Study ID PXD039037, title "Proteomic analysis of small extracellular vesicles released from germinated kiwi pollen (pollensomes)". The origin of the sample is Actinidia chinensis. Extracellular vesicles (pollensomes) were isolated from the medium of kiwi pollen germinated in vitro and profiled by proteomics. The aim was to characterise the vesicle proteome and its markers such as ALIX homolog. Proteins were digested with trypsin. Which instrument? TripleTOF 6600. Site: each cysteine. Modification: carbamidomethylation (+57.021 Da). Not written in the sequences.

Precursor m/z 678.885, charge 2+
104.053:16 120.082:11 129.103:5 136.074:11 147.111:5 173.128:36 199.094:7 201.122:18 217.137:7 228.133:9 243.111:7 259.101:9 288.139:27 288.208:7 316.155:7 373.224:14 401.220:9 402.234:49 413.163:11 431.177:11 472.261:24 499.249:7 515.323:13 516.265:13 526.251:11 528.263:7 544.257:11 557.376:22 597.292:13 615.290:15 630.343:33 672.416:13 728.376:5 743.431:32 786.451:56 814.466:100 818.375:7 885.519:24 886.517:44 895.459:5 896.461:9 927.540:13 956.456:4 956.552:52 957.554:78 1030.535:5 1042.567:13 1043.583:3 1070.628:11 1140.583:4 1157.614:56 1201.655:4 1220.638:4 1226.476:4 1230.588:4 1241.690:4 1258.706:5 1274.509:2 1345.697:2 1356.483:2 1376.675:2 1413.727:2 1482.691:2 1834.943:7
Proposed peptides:
1. VGMIAVNDGIVLR	very strong
Molecular formula: C59H105N17O17S; Calculated mass: 1355.7595 Da; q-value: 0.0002; Protein's organism: Actinidia chinensis; Observed mass: 1355.755 Da
Interpreted peaks:
m/z 104.053: imm(M)
m/z 129.103: a2
m/z 288.139: b3
m/z 288.208: y2
m/z 401.220: b4
m/z 472.261: b5
m/z 557.376: y5
m/z 672.416: y6
m/z 786.451: y7
m/z 885.519: y8
m/z 956.552: y9